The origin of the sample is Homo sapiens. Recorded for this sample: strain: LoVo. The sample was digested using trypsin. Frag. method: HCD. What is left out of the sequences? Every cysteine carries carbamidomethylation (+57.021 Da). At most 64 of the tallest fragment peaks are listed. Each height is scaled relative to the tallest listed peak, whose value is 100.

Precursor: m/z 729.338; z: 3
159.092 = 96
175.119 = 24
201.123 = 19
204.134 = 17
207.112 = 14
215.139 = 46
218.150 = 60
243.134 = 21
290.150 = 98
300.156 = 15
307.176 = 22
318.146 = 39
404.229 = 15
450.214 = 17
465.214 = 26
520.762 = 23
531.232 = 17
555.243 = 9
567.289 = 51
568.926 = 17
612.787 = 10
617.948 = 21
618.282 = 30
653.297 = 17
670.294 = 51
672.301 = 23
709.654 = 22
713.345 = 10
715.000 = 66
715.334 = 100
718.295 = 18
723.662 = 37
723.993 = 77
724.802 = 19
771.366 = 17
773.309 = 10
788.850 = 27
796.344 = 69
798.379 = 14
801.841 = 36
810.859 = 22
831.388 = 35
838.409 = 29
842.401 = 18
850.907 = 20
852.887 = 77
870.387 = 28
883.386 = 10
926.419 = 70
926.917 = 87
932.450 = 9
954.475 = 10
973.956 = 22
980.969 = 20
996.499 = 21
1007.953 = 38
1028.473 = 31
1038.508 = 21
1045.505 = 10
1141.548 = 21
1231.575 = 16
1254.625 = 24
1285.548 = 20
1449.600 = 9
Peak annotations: y2+ +AK at 218.150, y3+ +W at 404.229, y4+ +Y at 567.289, y7+ +GVD at 838.409, y10++ +RDD at 612.787, y11++ +D at 670.294, y13++ +HD at 796.344, y14++ +L at 852.887, y14+++ at 568.926, y15++ +F at 926.419, y15+++ at 617.948, y16++ +Y at 1007.953, y16+++ at 672.301, y2-NH3+ at 201.123, b2-NH3+ at 318.146, b3-NH3+ at 465.214, b13-NH3++ at 801.841, b14-NH3++ at 883.386, a2+ at 307.176, precursor-NH3+++ at 723.662, W immonium at 159.092, y15+++ isotope at 618.282, precursor-NH3+++ isotope at 723.993, y15++ isotope at 926.917
ID: [Carbamyl]-KYFLHDDRDDGVDYWAK, probability 0.99
Mods: carbamylation on the N-terminus; Backbone bonds with an ion: 10 of 16; Species: Homo sapiens; Order not shown by the fragments: H5-D6, R8-D10, G11-D13, A16-K17